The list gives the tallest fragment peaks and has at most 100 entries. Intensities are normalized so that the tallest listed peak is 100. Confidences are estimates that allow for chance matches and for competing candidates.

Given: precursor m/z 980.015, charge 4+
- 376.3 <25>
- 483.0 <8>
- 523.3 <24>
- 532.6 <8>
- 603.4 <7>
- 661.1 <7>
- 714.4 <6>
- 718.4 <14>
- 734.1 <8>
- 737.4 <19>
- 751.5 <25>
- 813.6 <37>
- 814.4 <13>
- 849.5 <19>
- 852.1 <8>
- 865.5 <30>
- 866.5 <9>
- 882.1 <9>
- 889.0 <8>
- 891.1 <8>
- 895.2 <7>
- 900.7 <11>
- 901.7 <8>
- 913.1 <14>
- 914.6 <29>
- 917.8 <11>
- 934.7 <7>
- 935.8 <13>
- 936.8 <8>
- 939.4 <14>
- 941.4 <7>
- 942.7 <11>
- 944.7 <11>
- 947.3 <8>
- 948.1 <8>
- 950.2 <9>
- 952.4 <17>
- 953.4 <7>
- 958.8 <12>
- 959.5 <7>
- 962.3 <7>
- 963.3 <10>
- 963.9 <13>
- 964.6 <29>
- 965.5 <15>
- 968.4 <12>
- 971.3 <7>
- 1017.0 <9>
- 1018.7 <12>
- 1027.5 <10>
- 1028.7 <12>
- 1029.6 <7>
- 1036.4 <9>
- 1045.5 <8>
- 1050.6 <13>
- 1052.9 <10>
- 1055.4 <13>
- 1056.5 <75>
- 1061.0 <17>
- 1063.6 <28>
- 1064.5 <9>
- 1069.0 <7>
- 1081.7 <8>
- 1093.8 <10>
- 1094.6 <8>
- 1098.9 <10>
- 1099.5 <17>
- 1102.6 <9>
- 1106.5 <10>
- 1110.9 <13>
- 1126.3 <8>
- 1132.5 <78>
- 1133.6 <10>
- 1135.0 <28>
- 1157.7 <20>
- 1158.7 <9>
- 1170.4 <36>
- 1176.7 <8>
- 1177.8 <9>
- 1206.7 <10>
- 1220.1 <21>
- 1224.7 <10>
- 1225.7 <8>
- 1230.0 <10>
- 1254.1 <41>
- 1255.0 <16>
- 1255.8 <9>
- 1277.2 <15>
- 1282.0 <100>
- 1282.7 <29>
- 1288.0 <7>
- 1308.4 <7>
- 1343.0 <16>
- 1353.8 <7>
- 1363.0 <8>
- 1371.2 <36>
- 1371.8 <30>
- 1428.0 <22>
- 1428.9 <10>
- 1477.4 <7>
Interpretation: [+229.1629]-AGYTDQVVIGMDVAASEFYRAGK[+229.1629]YDLDFK[+229.1629] (prob. 99%)
Elemental formula: C170[13C]12H277N38[15N]3O52S; Bonds covered: 13 of 28; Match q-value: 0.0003; Precursor neutral mass: 3916.031 Da; Stretches of unproven order: A1-D5, A15-D25, L26-D27
Assignments: [(376.3, "y1"), (523.3, "y2"), (737.4, "b5"), (751.5, "y4"), (813.6, "y17^3+"), (849.5, "y5-NH3"), (865.5, "b6"), (964.6, "b7"), (965.5, "b7 iso1"), (1056.5, "b25^3+"), (1063.6, "b8"), (1064.5, "b8 iso1"), (1099.5, "y25^3+ or y14^2+"), (1132.5, "b27^3+"), (1135.0, "y15^2+"), (1170.4, "y16^2+"), (1176.7, "b9"), (1277.2, "y18^2+"), (1343.0, "y19^2+"), (1371.2, "y20^2+"), (1428.0, "y21^2+"), (1477.4, "y22^2+")]

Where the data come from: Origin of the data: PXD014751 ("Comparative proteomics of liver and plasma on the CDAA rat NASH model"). Organism: Rattus norvegicus. Experimental condition: strain: Han Wistar (RjHan:WI); time: 12 weeks on diet; diet: CDAA and CSAA animals mixed in one TMT plex. Proteolysis: trypsin. Data were collected with CID fragmentation on Orbitrap Fusion Lumos. Fragment m/z values are accurate only to about 0.5.